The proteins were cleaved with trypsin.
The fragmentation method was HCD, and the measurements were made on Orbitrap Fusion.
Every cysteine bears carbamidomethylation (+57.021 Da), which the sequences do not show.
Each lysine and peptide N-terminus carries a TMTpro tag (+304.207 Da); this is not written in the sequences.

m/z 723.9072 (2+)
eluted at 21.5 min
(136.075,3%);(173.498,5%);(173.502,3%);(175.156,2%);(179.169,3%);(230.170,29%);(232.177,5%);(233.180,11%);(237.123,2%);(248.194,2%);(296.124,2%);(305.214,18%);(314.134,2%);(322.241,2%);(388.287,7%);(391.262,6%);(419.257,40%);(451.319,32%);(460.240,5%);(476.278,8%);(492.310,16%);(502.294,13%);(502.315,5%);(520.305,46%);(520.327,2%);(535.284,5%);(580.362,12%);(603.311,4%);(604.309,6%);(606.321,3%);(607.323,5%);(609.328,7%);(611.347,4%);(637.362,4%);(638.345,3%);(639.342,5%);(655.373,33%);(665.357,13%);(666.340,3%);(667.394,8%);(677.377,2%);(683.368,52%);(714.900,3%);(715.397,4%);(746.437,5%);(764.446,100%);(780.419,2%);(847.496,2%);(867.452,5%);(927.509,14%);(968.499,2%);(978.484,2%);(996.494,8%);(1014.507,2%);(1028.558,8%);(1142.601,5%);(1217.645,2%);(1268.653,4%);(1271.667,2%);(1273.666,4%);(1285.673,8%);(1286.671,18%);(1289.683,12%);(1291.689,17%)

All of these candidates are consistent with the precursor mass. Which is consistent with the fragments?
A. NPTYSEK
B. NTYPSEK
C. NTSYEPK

Candidate B. Matches among the b and y ions: 8 for A, 12 for B and 6 for C.

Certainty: confident, 99%
Peak annotations: 136.075 (imm. Y) | 296.124 (int PSE-H2O) | 305.214 (cleaved tag) | 314.134 (int PSE) | 391.262 (a1) | 419.257 (b1) | 451.319 (y1) | 492.310 (a2) | 502.294 (b2-H2O) | 520.305 (b2) | 580.362 (y2) | 655.373 (a3) | 665.357 (b3-H2O) | 666.340 (b3-NH3) | 667.394 (y3) | 683.368 (b3) | 714.900 (parent-H2O++) | 715.397 (parent-NH3++) | 746.437 (y4-H2O) | 764.446 (y4) | 780.419 (b4) | 867.452 (b5) | 927.509 (y5) | 968.499 (a6) | 978.484 (b6-H2O) | 996.494 (b6) | 1028.558 (y6)